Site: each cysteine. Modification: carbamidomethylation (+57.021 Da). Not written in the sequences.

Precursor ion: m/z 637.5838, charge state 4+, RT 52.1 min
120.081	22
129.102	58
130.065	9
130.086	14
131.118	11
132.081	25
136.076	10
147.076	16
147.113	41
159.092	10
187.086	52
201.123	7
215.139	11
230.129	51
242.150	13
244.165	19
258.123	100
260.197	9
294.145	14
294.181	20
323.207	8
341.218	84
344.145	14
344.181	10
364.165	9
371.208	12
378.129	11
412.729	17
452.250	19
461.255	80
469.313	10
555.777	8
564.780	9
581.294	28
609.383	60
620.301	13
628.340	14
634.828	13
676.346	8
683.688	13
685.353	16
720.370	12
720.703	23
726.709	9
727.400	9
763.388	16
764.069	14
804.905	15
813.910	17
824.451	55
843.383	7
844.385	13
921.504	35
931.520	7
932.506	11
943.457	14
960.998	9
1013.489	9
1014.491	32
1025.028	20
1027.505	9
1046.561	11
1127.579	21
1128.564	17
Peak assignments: 147.113 y(1), 244.165 y(2), 341.218 y(3), 469.313 y(4), 727.400 y(6), 824.451 y(7), 412.729 y(7)^2, 921.504 y(8), 461.255 y(8)^2, 960.998 y(18)^2, 1025.028 y(20)^2, 683.688 y(20)^3, 764.069 y(22)^3, 258.123 b(2), 371.208 b(3), 763.388 b(15)^2, 813.910 b(16)^2, 129.102 y(1)-18, 130.086 y(1)-17, 323.207 y(3)-18, 452.250 y(8)-18^2, 804.905 b(16)-18^2, 230.129 a(2), 242.150 LQ internal, 581.294 PPEEK internal, 159.092 imm. W
Candidate peptides:
1. AWLQGAGPHRPAPGETPPEEKPPK: confident
Matched intensity: 57%; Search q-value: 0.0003; Source protein: Rod outer segment membrane protein 1 (ROM1, P52205); Location: 322-345; Taxon: Bos taurus; Observed mass: 2546.306 Da; Cleavage: one end was not made by the enzyme

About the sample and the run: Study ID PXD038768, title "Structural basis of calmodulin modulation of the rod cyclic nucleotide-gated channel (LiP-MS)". The sample is from Bos taurus. Sample details: material: rod outer segment membranes. Digested with trypsin. Fragment spectra were generated by HCD and measured on Orbitrap Exploris 480.